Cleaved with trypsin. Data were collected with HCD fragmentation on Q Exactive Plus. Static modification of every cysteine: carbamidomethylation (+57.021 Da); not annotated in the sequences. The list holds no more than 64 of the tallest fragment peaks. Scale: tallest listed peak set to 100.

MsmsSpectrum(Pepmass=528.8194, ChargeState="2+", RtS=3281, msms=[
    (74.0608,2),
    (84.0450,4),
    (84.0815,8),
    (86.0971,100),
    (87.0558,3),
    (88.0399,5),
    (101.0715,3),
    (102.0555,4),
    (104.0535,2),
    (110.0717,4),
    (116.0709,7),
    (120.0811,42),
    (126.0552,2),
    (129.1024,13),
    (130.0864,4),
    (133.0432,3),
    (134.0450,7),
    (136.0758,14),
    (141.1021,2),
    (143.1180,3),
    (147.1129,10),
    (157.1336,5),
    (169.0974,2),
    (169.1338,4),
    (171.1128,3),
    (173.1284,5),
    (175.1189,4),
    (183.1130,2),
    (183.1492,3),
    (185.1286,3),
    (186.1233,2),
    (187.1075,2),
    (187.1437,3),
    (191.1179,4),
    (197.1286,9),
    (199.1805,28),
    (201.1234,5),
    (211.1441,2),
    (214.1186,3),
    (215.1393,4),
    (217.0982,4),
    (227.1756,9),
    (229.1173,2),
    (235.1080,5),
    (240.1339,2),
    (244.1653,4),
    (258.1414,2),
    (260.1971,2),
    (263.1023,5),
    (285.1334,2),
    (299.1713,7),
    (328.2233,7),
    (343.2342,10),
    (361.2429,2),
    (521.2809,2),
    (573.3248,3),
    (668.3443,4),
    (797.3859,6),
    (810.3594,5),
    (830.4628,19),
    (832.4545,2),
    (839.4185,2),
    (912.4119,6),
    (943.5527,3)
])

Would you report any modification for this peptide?
Modifications to report: none.

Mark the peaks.
147.11 y1+ | 343.23 y3+ | 573.32 y5+ | 830.46 y8+ | 943.55 y9+ | 227.18 b2+ | 129.10 y1-H2O+ | 130.09 y1-NH3+ | 199.18 a2+ | 143.12 internal LG-CO | 169.13 internal PV-CO | 171.11 internal LG | 173.13 internal SL-CO | 183.11 internal SL-H2O | 187.14 internal LT-CO | 197.13 internal PV | 201.12 internal SL | 215.14 internal LT | 74.06 T immonium | 84.05 E-H2O immonium | 84.08 K-NH3 immonium | 86.10 L/I immonium | 102.06 E immonium

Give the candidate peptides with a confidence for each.
LLGSLTEPVK
Est. probability: 0.98

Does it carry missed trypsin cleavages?
No site was missed.

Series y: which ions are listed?
y1, y3, y5, y8 and y9.

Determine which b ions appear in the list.
b2.